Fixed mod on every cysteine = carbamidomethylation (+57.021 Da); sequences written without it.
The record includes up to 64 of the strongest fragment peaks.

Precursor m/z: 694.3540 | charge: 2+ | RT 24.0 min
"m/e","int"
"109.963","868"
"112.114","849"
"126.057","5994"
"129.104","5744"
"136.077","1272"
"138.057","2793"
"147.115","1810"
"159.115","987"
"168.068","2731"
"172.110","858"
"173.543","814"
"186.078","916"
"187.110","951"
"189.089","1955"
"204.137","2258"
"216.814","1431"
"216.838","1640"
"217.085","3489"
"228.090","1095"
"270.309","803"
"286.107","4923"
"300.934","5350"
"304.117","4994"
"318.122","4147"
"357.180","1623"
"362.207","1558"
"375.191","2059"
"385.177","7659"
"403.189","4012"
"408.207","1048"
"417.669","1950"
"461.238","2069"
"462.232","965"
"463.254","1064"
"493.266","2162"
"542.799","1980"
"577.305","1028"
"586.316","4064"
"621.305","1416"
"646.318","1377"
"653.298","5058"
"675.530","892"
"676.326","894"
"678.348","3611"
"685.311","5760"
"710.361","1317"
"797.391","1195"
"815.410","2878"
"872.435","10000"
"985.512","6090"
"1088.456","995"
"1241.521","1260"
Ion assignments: 147.12 (y1 +K) | 204.14 (y2 +G) | 362.21 (y4 +GT) | 463.25 (y5 +T) | 678.35 (y7 +SQ) | 815.41 (y8 +H) | 408.21 (y8^2) | 872.44 (y9 +G) | 985.51 (y10 +I) | 493.27 (y10^2) | 542.80 (y11^2 +V) | 586.32 (y12^2 +S) | 217.09 (b2 +SE) | 304.12 (b3 +S) | 403.19 (b4 +V) | 710.36 (b7 +IGH) | 797.39 (b8 +S) | 621.31 (b13^2) | 129.10 (y1-H2O) | 187.11 (y2-NH3) | 577.31 (y12-H2O^2) | 286.11 (b3-H2O) | 385.18 (b4-H2O) | 189.09 (a2) | 375.19 (a4)
Proposed sequence: SESVIGHSQTGTGK
Chance of being right: 99%
Modifications: none
Formula: C56H94N18O23
Calculated monoisotopic mass: 1386.6739 Da
Share of listed intensity explained: 59%
Bonds covered: 11 of 13
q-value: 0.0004

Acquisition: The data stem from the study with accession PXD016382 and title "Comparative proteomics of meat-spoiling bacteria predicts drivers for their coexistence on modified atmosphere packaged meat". Conditions of this sample: material: bacterial cells; medium: meat simulation medium; time: exponential growth phase. The digestion used trypsin. Fragmentation: HCD; instrument: Q Exactive HF-X.